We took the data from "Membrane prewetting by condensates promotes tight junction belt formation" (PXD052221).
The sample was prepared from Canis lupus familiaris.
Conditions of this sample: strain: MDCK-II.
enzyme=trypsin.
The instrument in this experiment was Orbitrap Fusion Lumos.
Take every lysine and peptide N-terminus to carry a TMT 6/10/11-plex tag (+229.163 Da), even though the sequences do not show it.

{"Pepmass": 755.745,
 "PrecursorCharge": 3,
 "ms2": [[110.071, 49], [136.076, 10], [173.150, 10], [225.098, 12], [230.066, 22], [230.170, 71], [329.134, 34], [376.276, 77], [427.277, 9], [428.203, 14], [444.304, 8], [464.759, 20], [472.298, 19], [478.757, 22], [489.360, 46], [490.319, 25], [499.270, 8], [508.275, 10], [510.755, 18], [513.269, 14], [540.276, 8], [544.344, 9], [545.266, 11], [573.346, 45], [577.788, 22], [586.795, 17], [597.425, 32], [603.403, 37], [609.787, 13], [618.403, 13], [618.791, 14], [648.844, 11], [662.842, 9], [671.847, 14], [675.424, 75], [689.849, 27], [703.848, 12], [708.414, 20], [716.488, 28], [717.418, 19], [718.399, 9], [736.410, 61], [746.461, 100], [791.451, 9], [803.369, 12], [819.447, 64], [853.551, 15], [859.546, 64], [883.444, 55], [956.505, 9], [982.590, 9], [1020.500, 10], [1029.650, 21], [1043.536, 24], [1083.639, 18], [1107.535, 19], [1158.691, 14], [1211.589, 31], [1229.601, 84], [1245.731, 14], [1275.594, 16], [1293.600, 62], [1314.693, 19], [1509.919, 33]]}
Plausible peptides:
#1 EITYM[Oxidation]HSEGILAGELK [99%]
Modifications: oxidation on M5; Intensity explained: 67%; Bond coverage: 14 of 15; Residues whose order the peaks leave open: E1-I2
Explained peaks:
  110.071 immonium H
  136.076 immonium Y
  225.098 int. HS
  230.170 intact tag
  376.276 y1
  444.304 a2
  472.298 b2
  489.360 y2
  510.755 b6 2+
  545.266 b7-H2O 2+
  573.346 b3
  609.787 b8-H2O 2+
  618.403 y3
  618.791 b8 2+
  675.424 y4
  703.848 b10 2+
  708.414 a4
  718.399 b4-H2O
  736.410 b4
  746.461 y5
  819.447 b5-CH4SO
  859.546 y6
  883.444 b5
  956.505 b6-CH4SO
  1020.500 b6
  1029.650 y8
  1043.536 b7-CH4SO
  1107.535 b7
  1158.691 y9
  1229.601 b9-CH4SO
  1245.731 y10
  1275.594 b9-H2O
  1293.600 b9